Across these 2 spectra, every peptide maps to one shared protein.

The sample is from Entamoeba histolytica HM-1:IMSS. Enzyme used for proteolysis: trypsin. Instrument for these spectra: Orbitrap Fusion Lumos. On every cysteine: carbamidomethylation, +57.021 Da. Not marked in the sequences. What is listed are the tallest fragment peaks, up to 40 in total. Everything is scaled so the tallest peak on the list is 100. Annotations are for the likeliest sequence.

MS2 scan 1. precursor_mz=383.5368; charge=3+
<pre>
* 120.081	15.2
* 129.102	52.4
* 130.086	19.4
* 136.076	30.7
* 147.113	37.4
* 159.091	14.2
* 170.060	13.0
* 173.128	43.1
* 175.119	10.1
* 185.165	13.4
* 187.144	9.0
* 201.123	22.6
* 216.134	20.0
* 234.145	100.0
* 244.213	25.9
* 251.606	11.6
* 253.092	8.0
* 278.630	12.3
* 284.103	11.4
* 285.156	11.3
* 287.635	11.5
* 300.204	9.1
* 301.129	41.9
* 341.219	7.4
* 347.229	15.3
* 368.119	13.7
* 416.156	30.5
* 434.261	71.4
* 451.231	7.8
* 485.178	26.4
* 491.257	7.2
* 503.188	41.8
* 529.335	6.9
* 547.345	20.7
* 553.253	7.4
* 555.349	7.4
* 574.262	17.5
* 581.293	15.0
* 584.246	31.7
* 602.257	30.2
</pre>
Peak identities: y1 +K (147.11) | y2 +S (234.15) | y3 +I (347.23) | y4 +S (434.26) | y5 +L (547.35) | b2 +YH (301.13) | b3 +D (416.16) | b4 +S (503.19) | b5 +V (602.26) | y1-H2O (129.10) | y1-NH3 (130.09) | y2-H2O (216.13) | y5-H2O (529.34) | b4-H2O (485.18) | b5-H2O (584.25) | a5 (574.26) | LS-CO internal (173.13) | LS internal (201.12) | HD internal (253.09) | immonium Y (136.08)
Peptide: YHDSVLSISK - 0.99

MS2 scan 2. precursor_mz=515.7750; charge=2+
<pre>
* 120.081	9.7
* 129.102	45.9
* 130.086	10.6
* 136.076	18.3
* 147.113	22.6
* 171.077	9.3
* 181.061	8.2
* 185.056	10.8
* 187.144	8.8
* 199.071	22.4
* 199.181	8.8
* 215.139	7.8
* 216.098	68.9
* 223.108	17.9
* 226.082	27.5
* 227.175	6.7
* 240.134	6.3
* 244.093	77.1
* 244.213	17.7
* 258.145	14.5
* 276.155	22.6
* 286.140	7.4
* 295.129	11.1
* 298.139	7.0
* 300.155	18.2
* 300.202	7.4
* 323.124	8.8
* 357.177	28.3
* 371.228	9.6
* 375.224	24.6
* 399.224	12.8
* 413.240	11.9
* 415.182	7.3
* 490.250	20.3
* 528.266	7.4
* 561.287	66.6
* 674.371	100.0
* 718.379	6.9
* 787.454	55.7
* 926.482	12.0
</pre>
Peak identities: y1 +K (147.11) | y2 +E (276.16) | y3 +V (375.22) | y4 +D (490.25) | y5 +A (561.29) | y6 +I (674.37) | y7 +I (787.45) | b2 +NE (244.09) | b3 +I (357.18) | y1-H2O (129.10) | y1-NH3 (130.09) | y2-H2O (258.15) | b2-H2O (226.08) | a2 (216.10) | II-CO internal (199.18) | II internal (227.18) | ADV internal (286.14) | IAD internal (300.16) | IADV internal (399.22) | IIAD internal (413.24) | ADVE internal (415.18)
Peptide: NEIIADVEK - 0.99

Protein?
SH3 domain protein (EHI_187770, C4M9I2).

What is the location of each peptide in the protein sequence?
YHDSVLSISK (143-152), NEIIADVEK (180-188).

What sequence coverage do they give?
The peptides cover 19 of the 359 residues, i.e. 5%.